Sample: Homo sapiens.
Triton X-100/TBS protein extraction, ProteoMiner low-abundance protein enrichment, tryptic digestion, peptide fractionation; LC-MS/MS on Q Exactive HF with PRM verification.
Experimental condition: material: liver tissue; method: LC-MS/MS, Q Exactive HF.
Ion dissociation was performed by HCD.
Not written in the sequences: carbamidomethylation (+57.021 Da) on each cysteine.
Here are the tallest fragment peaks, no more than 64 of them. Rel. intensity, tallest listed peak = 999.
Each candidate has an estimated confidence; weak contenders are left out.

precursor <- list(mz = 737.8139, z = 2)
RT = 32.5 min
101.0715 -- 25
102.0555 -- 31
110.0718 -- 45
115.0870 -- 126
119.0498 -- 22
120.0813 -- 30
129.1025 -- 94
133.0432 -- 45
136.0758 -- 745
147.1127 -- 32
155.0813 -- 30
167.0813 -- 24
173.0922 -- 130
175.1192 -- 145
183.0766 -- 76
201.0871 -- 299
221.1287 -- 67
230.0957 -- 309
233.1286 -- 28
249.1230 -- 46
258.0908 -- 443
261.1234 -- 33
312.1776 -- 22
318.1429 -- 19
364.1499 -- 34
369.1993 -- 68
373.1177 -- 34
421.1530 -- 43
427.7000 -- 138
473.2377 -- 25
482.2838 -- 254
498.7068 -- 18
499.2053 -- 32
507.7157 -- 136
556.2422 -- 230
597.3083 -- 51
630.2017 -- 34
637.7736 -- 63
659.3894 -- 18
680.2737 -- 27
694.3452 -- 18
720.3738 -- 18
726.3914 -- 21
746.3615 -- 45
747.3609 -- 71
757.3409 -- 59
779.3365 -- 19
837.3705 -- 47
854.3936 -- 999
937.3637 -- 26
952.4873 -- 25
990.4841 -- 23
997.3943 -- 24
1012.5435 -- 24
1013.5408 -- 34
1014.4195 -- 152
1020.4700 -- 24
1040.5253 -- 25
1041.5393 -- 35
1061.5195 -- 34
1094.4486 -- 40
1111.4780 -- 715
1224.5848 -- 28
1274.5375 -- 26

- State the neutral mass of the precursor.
  Evaluating 2 × (m/z − 1.00728) gives 1473.613 Da.

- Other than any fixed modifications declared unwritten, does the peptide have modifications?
  No, there is none to report.

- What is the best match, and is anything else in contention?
  - EAYPCPCDIGHR (near certain, 99%)

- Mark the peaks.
  a1 102.0555, imm H 110.0718, imm C(cam) 133.0432, imm Y 136.0758, a2 173.0922, y1 175.1192, b2-18 183.0766, b2 201.0871, int(PC-28) 230.0957, int(YP-28) 233.1286, int(PC) 258.0908, int(YP) 261.1234, y2 312.1776, b3 364.1499, y3 369.1993, int(PCD) 373.1177, int(YPC) 421.1530, y7(2+) 427.7000, y4 482.2838, y8-18(2+) 498.7068, y8-17(2+) 499.2053, y8(2+) 507.7157, y9(2+) 556.2422, y5 597.3083, int(PCPCD) 630.2017, y10(2+) 637.7736, y6 757.3409, y7-17 837.3705, y7 854.3936, y8-17 997.3943, y8 1014.4195, y9-17 1094.4486, y9 1111.4780, y10 1274.5375

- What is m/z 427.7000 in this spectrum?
  m/z: 427.7000 | Ion: y7(2+) | Description: the last 7 residues (PCDIGHR), charge 2+

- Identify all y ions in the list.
  y1, y2, y3, y4, y5, y6, y7, y8, y9 and y10.